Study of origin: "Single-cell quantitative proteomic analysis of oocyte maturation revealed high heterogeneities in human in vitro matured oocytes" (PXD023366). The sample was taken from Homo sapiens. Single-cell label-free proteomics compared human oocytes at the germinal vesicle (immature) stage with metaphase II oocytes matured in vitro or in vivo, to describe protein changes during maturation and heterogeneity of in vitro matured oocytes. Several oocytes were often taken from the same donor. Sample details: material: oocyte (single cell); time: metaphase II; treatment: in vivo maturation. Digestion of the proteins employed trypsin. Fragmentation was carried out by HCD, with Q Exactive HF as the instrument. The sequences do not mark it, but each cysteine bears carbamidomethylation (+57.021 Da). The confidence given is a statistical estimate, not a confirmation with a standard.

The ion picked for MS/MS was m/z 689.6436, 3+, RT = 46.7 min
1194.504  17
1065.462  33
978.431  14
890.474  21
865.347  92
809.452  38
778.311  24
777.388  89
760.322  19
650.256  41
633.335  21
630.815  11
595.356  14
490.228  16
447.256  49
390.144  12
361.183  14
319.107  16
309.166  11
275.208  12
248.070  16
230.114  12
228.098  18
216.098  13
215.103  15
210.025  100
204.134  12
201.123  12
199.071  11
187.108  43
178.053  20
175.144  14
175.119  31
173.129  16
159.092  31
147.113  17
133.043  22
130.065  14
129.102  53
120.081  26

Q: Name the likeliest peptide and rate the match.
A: QEITQCLESLSQCEADR [very strong, 99%]

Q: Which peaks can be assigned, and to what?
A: 865.347 is y7, 650.256 is y5, 1065.462 is y9, 175.119 is y1, 778.311 is y6, 133.043 is immonium C(cam), 1194.504 is y10, 490.228 is y4, 978.431 is y8, 361.183 is y3, 230.114 is a2, 390.144 is internal TQC

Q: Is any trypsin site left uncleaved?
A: Count: 0.

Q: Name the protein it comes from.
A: NACHT, LRR and PYD domains-containing protein 9 (NLRP9, Q7RTR0), residues 521 to 537.